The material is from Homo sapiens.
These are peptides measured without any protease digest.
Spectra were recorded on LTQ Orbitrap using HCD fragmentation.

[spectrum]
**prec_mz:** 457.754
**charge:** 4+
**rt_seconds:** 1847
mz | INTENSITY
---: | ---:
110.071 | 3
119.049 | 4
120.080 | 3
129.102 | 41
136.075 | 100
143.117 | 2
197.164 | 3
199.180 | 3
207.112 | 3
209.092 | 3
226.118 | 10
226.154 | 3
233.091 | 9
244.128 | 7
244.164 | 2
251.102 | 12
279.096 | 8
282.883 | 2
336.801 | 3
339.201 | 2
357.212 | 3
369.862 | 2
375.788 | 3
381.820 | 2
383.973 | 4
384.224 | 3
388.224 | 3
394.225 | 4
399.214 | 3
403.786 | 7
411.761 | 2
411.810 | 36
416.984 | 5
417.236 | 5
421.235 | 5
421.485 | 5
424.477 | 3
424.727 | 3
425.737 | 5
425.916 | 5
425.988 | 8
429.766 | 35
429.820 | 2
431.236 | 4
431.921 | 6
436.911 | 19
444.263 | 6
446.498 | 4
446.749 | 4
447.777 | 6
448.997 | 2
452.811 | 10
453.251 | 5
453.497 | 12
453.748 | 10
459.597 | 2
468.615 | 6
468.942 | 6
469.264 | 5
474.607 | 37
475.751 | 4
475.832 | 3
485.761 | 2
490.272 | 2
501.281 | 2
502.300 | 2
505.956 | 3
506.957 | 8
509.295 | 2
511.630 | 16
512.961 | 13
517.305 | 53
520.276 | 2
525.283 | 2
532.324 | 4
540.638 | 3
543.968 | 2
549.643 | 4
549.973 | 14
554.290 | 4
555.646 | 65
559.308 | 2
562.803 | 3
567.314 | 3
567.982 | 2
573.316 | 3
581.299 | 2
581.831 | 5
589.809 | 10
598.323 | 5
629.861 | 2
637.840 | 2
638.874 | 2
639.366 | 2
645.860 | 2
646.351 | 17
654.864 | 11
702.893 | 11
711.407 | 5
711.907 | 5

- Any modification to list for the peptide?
  The answer is no.

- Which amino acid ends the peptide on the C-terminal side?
  Glutamine [Q].

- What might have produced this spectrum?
  1. YDKILAHSRIRGRDQ: good

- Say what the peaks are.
  immonium H at 110.071, immonium Y at 136.075, int DK at 244.128, a2 at 251.102, b2 at 279.096, int DKI at 357.212, y10+++ at 399.214, y14++++ at 416.984, y14++++ isotope at 417.236, b7++ at 421.235, y11+++ at 436.911, p-H2O++++ at 453.251, p-NH3++++ at 453.497, p-NH3++++ isotope at 453.748, y12+++ at 474.607, y8-NH3++ at 485.761, y13+++ at 517.305, b4 at 520.276, y9-NH3++ at 554.290, y14+++ at 555.646, y9++ at 562.803, y10-NH3++ at 589.809, y10++ at 598.323, y11-H2O++ at 645.860, y11-NH3++ at 646.351, y11++ at 654.864, y12-NH3++ at 702.893, y12++ at 711.407, y12++ isotope at 711.907